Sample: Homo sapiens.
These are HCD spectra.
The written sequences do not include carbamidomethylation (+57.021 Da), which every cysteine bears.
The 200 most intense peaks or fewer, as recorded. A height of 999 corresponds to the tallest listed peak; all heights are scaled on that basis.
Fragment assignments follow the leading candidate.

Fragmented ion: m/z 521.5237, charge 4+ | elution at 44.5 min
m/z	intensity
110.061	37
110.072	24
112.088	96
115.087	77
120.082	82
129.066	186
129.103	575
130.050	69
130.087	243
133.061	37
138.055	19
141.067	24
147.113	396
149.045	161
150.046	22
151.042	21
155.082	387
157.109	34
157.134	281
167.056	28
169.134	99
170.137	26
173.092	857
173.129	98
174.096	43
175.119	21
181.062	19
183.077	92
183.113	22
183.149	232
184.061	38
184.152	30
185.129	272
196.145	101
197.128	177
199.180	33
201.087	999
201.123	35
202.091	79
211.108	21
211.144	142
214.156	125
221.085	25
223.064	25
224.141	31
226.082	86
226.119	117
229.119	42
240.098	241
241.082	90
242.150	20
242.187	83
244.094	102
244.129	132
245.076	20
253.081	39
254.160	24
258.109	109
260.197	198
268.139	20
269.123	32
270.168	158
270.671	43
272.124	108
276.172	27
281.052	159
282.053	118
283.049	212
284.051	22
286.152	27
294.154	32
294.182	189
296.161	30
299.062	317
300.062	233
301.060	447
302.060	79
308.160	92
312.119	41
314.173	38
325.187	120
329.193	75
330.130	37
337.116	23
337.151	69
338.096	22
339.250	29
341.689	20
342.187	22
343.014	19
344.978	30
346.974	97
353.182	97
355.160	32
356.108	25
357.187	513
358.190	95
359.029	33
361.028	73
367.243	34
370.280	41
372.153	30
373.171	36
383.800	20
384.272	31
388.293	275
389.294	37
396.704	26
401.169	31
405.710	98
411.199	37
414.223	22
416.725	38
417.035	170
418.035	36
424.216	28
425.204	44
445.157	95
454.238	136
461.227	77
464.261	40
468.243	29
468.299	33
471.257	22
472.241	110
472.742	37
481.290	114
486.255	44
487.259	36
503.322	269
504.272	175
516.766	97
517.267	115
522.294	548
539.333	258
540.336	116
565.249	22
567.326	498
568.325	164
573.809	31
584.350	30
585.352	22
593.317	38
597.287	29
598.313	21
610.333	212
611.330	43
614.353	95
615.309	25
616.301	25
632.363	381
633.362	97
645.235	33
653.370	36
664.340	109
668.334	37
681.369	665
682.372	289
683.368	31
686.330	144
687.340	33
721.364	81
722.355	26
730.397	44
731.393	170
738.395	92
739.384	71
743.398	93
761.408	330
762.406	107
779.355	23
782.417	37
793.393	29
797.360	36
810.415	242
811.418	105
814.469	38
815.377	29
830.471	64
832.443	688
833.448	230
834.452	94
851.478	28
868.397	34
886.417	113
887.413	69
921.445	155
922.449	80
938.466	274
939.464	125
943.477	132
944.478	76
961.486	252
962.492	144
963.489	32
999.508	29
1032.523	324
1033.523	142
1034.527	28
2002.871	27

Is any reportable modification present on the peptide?
No modification to report.

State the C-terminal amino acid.
K, lysine.

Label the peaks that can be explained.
{"147.11": "y1", "260.20": "y2", "388.29": "y3", "503.32": "y4", "632.36": "y5", "761.41": "y6", "832.44": "y7", "416.73": "y7++", "961.49": "y8", "1032.52": "y9", "516.77": "y9++", "468.24": "y12+++", "201.09": "b2", "357.19": "b3", "454.24": "b4", "567.33": "b5", "681.37": "b6", "810.42": "b7", "405.71": "b7++", "938.47": "b8", "129.10": "y1-H2O", "130.09": "y1-NH3", "242.19": "y2-H2O", "370.28": "y3-H2O", "614.35": "y5-H2O", "743.40": "y6-H2O", "943.48": "y8-H2O", "472.24": "y8-H2O++", "183.08": "b2-H2O", "664.34": "b6-NH3", "793.39": "b7-NH3", "396.70": "b7-H2O++", "921.45": "b8-NH3", "461.23": "b8-NH3++", "173.09": "a2", "329.19": "a3", "539.33": "a5", "653.37": "a6", "782.42": "a7", "517.27": "p-NH3++++", "157.13": "int. IA-CO", "183.15": "int. PL-CO", "185.13": "int. IA", "211.14": "int. PL", "214.16": "int. QI-CO", "226.08": "int. NE-H2O", "240.10": "int. EQ-H2O", "242.15": "int. QI", "244.09": "int. NE", "244.13": "int. DK", "245.08": "int. ED", "254.16": "int. RP", "258.11": "int. EQ", "268.14": "int. ER-H2O", "272.12": "int. AEA", "286.15": "int. ER", "296.16": "int. IAE-H2O", "312.12": "int. EAE-H2O", "314.17": "int. IAE", "325.19": "int. PLN", "330.13": "int. EAE", "355.16": "int. EDK-H2O", "367.24": "int. RPL", "372.15": "int. NEQ", "373.17": "int. EDK", "401.17": "int. AEAE", "445.16": "int. AEED", "481.29": "int. RPLN", "486.26": "int. EDKI", "112.09": "imm. R-NH3", "174.10": "a2 13C", "184.15": "int. PL-CO 13C", "202.09": "b2 13C", "358.19": "b3 13C", "389.29": "y3 13C", "472.74": "y8-H2O++ 13C", "540.34": "a5 13C", "568.33": "b5 13C", "633.36": "y5 13C", "682.37": "b6 13C", "762.41": "y6 13C", "811.42": "b7 13C", "833.45": "y7 13C", "834.45": "y7 13C2", "922.45": "b8-NH3 13C", "939.46": "b8 13C", "944.48": "y8-H2O 13C", "962.49": "y8 13C", "963.49": "y8 13C2", "1033.52": "y9 13C", "1034.53": "y9 13C2"}

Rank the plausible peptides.
AERPLNEQIAEAEEDKIK [high, 99%]

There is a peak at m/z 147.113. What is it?
The m/z 147.113 peak is y1, meaning the last residue (K), charge 1+.

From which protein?
Secretogranin-3 (SCG3, Q8WXD2), residues 38 to 55.

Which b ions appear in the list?
b2, b3, b4, b5, b6, b7 and b8.